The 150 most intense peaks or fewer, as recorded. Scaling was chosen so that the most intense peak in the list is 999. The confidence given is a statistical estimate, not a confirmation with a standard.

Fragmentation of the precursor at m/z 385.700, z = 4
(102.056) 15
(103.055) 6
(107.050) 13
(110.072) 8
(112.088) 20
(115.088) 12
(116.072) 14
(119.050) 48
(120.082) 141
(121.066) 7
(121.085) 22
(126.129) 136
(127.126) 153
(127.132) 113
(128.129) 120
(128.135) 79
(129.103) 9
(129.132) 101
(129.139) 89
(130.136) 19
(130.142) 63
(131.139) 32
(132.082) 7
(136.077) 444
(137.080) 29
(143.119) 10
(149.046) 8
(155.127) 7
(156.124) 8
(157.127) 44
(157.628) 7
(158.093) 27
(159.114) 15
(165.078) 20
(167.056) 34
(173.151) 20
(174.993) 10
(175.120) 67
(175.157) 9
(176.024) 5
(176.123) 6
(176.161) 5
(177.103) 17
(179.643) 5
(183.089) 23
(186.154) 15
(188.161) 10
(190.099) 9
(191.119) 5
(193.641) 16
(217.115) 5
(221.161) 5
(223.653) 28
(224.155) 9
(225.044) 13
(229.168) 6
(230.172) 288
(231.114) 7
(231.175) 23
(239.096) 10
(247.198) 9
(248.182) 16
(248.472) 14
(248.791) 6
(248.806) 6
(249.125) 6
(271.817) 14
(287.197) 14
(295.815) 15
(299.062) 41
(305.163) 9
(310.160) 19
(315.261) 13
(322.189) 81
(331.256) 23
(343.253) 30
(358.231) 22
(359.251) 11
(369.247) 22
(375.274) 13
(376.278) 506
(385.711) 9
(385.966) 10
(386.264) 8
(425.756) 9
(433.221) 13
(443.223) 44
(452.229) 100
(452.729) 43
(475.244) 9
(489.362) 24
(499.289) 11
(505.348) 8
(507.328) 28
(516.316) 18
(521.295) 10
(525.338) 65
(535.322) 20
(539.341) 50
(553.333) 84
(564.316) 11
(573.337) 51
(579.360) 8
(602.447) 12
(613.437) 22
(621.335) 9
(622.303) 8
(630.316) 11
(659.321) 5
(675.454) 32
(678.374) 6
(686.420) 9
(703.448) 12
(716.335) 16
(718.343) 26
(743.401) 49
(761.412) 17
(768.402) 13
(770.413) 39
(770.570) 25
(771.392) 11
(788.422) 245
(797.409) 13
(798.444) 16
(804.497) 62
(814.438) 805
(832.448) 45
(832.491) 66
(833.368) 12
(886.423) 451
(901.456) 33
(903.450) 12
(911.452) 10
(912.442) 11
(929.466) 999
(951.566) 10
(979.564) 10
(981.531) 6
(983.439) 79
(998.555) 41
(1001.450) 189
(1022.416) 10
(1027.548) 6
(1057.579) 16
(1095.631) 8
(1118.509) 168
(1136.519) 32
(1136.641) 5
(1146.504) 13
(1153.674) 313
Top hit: (+229.16)-QYVIDDYK(+229.16) + a calcium ion in place of two protons (+37.947 Da) (site open)
How sure: good, 90%
Close rivals: none in contention
Protein's organism: Cupriavidus necator
Precursor neutral mass: 1538.771 Da
Ion assignments: [(126.129, "tag reporter"), (127.126, "tag reporter"), (127.132, "tag reporter"), (128.129, "tag reporter"), (128.135, "tag reporter"), (129.132, "tag reporter"), (129.139, "tag reporter"), (130.136, "tag reporter"), (130.142, "tag reporter"), (131.139, "tag reporter"), (136.077, "imm Y"), (137.080, "imm Y iso1"), (230.172, "tag ion"), (231.175, "tag ion iso1"), (358.231, "b1"), (359.251, "y1-17"), (376.278, "y1"), (521.295, "b2"), (539.341, "y2"), (886.423, "b5"), (983.439, "b6-18"), (1001.450, "b6"), (1146.504, "b7-18")]

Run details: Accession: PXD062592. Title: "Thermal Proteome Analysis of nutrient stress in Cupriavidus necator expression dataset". The biological material was derived from Cupriavidus necator H16. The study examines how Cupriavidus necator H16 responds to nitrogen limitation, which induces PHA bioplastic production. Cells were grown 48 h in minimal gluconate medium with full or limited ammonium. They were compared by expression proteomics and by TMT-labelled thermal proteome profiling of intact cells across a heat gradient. Recorded for this sample: strain: H16; material: cells. Digest: trypsin. Which instrument? Q Exactive. The peak lists were processed by MaxQuant, which moves fragments of known charge to their 1+ m/z.